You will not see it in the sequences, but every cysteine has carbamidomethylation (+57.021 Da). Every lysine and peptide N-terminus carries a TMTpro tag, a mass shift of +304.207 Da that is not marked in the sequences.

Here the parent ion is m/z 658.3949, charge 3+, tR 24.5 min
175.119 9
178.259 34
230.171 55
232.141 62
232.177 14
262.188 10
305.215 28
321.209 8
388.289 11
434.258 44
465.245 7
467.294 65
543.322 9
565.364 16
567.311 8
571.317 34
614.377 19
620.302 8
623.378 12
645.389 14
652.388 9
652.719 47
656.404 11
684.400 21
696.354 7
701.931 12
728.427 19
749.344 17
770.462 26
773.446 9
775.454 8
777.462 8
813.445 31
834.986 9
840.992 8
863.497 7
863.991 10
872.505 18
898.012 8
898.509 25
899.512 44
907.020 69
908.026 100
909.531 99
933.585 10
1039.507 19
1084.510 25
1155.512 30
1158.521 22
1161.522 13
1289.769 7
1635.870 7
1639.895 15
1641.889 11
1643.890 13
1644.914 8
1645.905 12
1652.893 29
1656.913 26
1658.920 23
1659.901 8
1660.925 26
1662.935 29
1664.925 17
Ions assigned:
| m/z | ion |
|---|---|
| 305.22 | tag ion |
| 434.26 | b1 |
| 543.32 | a2 |
| 565.36 | y2 |
| 571.32 | b2 |
| 614.38 | b5-H2O^2+ |
| 623.38 | b5^2+ |
| 645.39 | y5^2+ |
| 652.39 | precursor-H2O^3+ |
| 652.72 | precursor-NH3^3+ |
| 656.40 | a3 |
| 684.40 | b3 |
| 701.93 | y6^2+ |
| 728.43 | y3 |
| 770.46 | y7^2+ |
| 813.45 | b4 |
| 1289.77 | y5 |
Best hit: EHIEKYKN
Match probability: 99%
Formula: C71[13C]21H148N16[15N]6O24
Matched intensity: 25%
Backbone bonds with an ion: 6 of 7
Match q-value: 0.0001
Protein: Medium-chain specific acyl-CoA dehydrogenase, mitochondrial (Acadm, P45952)
Neutral mass: 1972.163 Da
Residues whose order the peaks leave open: K7-N8
Probable second peptide in the scan: FDETTADGR [z=2] - y1 175.12, y2 232.14, b2 567.31, y6 620.30, b3 696.35, y7 749.34, b7 1084.51

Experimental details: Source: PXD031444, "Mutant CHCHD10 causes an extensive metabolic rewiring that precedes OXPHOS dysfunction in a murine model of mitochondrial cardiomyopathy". Sample from Mus musculus. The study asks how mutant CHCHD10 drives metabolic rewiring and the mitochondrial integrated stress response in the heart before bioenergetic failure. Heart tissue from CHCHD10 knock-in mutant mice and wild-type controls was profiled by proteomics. The protease used was trypsin. Instrument: Orbitrap Fusion Lumos (fragmentation by HCD).